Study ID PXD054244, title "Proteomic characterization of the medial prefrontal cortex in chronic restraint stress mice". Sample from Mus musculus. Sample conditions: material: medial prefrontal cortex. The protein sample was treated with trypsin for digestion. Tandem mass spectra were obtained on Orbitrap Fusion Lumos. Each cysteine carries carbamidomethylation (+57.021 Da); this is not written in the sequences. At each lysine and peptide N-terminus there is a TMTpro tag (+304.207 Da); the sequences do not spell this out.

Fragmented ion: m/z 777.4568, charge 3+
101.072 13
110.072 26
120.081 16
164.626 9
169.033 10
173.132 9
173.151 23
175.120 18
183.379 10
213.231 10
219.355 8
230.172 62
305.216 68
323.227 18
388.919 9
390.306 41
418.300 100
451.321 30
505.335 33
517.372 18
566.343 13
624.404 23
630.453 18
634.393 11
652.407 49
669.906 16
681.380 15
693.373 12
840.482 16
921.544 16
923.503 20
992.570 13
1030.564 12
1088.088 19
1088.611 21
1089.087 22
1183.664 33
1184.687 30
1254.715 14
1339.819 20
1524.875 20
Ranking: {"ISFPTAAPQKDDK": "secure, 99%"}
Elemental formula: C87[13C]21H175N19[15N]6O30 | Calculated monoisotopic mass: 2329.3463 Da | Explained intensity: 48% | Bond coverage: 8 of 12 | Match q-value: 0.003 | Protein's organism: Mus musculus | Observed mass: 2329.349 Da | Residues the ladder does not order: P4-A6, P8-K10
Identified fragments: b1 at 418.30 | intact tag at 305.22 | b3 at 652.41 | a1 at 390.31 | b2 at 505.34 | y1 at 451.32 | a3 at 624.40 | b6 at 921.54 | Imm-F at 120.08 | y6(2+) at 669.91 | y3 at 681.38 | b7 at 992.57 | Imm-Q at 101.07 | y2 at 566.34 | b3-H2O at 634.39